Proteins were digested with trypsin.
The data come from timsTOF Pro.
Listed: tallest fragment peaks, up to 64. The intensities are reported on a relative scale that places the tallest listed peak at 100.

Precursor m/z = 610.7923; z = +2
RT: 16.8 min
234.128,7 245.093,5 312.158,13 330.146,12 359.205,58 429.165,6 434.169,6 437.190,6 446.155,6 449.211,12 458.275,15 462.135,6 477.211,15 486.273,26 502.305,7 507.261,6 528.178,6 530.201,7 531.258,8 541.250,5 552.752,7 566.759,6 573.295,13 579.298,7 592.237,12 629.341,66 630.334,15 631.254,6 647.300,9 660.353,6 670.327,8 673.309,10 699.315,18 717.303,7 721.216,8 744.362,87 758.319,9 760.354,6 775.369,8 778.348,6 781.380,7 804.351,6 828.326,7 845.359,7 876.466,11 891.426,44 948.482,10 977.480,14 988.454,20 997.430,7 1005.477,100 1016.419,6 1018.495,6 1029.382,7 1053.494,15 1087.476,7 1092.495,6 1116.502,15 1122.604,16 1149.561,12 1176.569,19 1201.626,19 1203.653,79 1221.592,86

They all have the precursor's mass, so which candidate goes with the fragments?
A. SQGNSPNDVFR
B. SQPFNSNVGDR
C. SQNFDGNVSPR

Choice C (SQNFDGNVSPR).

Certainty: very high
Matched peaks:
359.205: y3+
458.275: y4+
629.341: y6+
744.362: y7+
891.426: y8+
1005.477: y9+
330.146: b3+
477.211: b4+
592.237: b5+
988.454: y9-NH3+
1116.502: y10-NH3+
631.254: b6-H2O+
845.359: b8-NH3+
434.169: internal NFDG